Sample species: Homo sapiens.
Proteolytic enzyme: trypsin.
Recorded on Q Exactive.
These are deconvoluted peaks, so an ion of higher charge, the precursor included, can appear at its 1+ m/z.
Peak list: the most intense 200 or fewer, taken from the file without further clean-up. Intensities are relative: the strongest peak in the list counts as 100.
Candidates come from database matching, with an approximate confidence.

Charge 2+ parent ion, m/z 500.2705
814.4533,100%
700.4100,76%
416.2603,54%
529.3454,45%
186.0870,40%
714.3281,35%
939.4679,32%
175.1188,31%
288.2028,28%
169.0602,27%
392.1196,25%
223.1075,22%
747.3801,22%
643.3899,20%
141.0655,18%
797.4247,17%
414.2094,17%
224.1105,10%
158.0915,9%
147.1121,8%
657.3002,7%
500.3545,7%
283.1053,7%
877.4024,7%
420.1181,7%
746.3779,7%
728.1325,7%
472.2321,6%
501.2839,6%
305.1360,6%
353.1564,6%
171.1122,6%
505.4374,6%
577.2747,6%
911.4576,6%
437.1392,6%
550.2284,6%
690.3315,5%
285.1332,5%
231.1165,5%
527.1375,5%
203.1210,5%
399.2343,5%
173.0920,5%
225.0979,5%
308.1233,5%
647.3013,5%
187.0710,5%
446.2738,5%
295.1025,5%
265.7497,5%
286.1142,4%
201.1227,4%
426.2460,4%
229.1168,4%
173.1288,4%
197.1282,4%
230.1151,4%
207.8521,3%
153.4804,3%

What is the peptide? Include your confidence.
ANNGNLQLR
Estimated confidence: 0.99
Not ruled out: nothing close

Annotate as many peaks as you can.
158.09	a2
169.06	b2-NH3
175.12	y1
186.09	b2
283.11	b3-NH3
286.11	NNG internal
288.20	y2
399.23	y3-NH3
416.26	y3
529.35	y4
643.39	y5
700.41	y6
797.42	y7-NH3
814.45	y7

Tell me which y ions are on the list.
y1, y2, y3, y4, y5, y6 and y7.

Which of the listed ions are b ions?
b2.

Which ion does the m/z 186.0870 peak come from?
Ion: b2. m/z: 186.0870. Corresponds to the first 2 residues (AN), charge 1+.

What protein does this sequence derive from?
Lupus La protein (SSB, P05455), residues 289 to 297.